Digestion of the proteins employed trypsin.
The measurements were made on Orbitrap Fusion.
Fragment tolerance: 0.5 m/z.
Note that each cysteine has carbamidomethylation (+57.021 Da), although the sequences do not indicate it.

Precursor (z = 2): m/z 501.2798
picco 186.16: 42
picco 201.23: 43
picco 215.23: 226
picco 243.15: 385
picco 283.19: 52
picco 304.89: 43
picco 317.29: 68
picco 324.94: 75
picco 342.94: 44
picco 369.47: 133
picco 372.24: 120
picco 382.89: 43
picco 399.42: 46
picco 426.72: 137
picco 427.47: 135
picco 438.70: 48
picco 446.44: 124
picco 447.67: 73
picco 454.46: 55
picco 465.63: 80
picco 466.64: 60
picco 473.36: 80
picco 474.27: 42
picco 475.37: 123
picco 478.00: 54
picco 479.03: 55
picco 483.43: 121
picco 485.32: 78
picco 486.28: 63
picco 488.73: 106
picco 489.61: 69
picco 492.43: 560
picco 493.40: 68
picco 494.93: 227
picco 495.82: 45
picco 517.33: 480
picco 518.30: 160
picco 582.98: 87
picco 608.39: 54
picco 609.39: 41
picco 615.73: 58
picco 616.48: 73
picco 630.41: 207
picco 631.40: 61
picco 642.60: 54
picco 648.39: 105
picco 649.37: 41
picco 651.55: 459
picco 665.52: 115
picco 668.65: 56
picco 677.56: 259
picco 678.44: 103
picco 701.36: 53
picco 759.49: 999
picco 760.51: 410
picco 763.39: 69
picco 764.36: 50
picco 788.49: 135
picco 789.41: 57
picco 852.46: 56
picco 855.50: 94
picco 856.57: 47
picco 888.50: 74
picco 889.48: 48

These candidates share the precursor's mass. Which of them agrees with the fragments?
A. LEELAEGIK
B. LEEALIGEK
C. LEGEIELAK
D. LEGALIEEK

Answer: A
Series b and y, matched ions: 10 for A, 7 for B, 4 for C and 6 for D.

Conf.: 99%
Fragment annotation:
* 317.29 = y3
* 446.44 = y4
* 517.33 = y5
* 630.41 = y6
* 759.49 = y7
* 888.50 = y8
* 243.15 = b2
* 372.24 = b3
* 485.32 = b4
* 855.50 = b8
* 215.23 = a2
* 492.43 = parent-H2O^2
* 518.30 = y5 13C
* 631.40 = y6 13C
* 760.51 = y7 13C
* 856.57 = b8 13C
* 889.48 = y8 13C